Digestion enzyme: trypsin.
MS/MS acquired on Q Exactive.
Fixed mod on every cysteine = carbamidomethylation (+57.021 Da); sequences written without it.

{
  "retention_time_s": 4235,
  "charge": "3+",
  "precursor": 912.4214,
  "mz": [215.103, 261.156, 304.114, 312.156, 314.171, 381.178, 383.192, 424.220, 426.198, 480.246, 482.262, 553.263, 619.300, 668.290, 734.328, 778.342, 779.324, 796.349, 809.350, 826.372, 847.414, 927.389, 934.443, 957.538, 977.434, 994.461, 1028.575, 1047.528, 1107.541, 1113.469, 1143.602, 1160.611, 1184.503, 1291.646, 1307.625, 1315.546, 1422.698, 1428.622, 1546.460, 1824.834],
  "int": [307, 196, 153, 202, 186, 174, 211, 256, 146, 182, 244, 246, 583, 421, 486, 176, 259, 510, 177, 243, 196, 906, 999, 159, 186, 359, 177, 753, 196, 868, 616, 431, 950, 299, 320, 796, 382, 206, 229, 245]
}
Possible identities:
- VDVPAPDVNTNGQIMAWMQDEYNK: 0.99
Modified residues: none | Intensity explained: 53% | Precursor neutral mass: 2734.242 Da
Annotated peaks: 261.156 = y2, 424.220 = y3, 553.263 = y4, 668.290 = y5, 796.349 = y6, 927.389 = y7, 1113.469 = y8, 1184.503 = y9, 1315.546 = y10, 1428.622 = y11, 215.103 = b2, 314.171 = b3, 482.262 = b5, 1307.625 = b13, 778.342 = y6-H2O, 779.324 = y6-NH3, 312.156 = int(DVP), 381.178 = int(PAPD), 383.192 = int(DVPA), 426.198 = int(PDVN), 480.246 = int(PAPDV)